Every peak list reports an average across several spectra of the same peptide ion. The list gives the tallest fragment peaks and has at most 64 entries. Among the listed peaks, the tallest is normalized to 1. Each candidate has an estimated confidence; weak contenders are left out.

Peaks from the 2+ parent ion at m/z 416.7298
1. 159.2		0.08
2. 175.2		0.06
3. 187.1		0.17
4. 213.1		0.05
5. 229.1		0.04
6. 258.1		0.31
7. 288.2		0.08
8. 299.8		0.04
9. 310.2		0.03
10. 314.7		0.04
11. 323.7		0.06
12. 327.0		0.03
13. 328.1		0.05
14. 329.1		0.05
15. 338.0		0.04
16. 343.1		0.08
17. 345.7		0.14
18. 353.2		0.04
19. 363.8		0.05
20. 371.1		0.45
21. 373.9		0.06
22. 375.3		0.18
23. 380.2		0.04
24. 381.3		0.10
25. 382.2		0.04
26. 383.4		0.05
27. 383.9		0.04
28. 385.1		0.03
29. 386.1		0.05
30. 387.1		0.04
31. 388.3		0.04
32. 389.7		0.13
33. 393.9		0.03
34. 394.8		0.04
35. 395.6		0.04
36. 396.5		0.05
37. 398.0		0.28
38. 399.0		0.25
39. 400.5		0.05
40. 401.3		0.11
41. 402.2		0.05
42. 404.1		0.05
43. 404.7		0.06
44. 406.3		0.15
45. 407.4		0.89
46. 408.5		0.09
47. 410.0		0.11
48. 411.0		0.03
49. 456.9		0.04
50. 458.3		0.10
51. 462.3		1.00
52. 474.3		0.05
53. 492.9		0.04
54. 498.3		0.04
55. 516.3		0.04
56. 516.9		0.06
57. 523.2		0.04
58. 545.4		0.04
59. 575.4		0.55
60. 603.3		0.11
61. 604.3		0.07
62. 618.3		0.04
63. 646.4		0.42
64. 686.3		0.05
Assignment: DAALSSLR
Match confidence: 99%
Also possible: -
PTMs: none
Formula: C34H61N11O13
Calculated mass: 831.4450 Da
Bonds covered: 6 of 7
Protein: SAGA complex/transcription factor TFIID complex subunit Taf6 (taf6, O74462)
Location: 217-224
Order not fixed by the main ion series: D1-A2
Marked peaks:
159.2,a2
175.2,y1
187.1,b2
258.1,b3
288.2,y2
353.2,b4-H2O
371.1,b4
375.3,y3
407.4,p-H2O++
458.3,b5
462.3,y4
545.4,b6
575.4,y5
646.4,y6

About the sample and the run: The sample under study is from Schizosaccharomyces pombe. Fragmentation type: CID. Expect fragment mass errors of up to 0.5 m/z.